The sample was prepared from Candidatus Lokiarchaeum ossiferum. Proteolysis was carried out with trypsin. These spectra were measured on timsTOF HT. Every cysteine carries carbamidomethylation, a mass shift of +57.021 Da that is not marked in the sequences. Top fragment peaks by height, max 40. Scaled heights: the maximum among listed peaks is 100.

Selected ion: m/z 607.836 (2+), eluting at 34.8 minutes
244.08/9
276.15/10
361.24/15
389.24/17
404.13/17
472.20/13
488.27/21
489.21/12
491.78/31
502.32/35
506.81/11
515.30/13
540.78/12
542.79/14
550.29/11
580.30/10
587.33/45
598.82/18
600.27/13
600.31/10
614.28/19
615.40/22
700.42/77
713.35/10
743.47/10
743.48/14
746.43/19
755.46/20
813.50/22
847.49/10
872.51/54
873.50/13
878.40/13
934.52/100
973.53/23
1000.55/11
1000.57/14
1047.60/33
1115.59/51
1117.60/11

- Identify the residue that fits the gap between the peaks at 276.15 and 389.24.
  That is a gap of 113.09, so it matches leucine or isoleucine (L/I) (residue mass 113.08).

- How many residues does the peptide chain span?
  A total of 10 residues.

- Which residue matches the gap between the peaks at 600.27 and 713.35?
  A difference of 113.08 is observed; it matches leucine or isoleucine (L/I), residue mass 113.08.

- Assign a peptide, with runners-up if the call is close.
  1) VDQEQLILEK	99%

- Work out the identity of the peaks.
  * 872.51 = y7
* 1115.59 = y9
* 502.32 = y4
* 491.78 = y8-H2O²⁺
* 615.40 = y5
* 598.82 = precursor-H2O²⁺
* 389.24 = y3
* 1000.57 = y8
* 600.27 = b5
* 472.20 = b4
* 276.15 = y2
* 713.35 = b6
* 743.47 = y6

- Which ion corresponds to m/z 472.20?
  Ion: b4. m/z: 472.20. Corresponds to the first 4 residues (VDQE), charge 1+.

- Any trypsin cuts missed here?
  No missed sites.